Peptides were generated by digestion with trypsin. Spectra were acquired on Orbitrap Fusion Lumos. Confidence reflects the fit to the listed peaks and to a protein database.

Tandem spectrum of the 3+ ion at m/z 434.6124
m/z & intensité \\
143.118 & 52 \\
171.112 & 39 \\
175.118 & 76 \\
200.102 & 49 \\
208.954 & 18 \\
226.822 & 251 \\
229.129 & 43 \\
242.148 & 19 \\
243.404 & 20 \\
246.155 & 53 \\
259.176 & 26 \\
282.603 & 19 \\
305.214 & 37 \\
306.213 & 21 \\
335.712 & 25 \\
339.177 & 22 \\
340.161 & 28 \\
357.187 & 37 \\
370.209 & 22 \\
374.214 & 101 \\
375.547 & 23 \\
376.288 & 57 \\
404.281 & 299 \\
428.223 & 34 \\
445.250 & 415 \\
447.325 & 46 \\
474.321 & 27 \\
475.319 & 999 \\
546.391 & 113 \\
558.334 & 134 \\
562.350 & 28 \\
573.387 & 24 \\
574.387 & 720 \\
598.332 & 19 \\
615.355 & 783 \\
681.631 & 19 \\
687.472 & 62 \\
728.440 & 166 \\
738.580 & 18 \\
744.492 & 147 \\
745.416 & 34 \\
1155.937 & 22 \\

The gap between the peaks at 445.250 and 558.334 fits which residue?
Here the gap is 113.084, a match for leucine or isoleucine (L/I) with its residue mass of 113.084.

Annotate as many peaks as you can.
175.12,y1 +R
246.16,y2 +A
374.21,y3 +Q
445.25,y4 +A
558.33,y5 +L
615.36,y6 +G
728.44,y7 +L
404.28,b1 +(+304.21)-V
475.32,b2 +A
574.39,b3 +V
687.47,b4 +L
744.49,b5 +G
229.13,y2-NH3
357.19,y3-NH3
428.22,y4-NH3
598.33,y6-NH3
376.29,a1
447.33,a2
546.39,a3
143.12,internal-AV-CO
171.11,internal-AV
200.10,internal-AQ
242.15,internal-GLA
370.21,internal-GLAQ
305.21,intact tag

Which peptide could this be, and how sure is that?
(+304.21)-VAVLGLAQAR (99%)

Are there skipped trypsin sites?
None.

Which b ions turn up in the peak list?
b1, b2, b3, b4 and b5.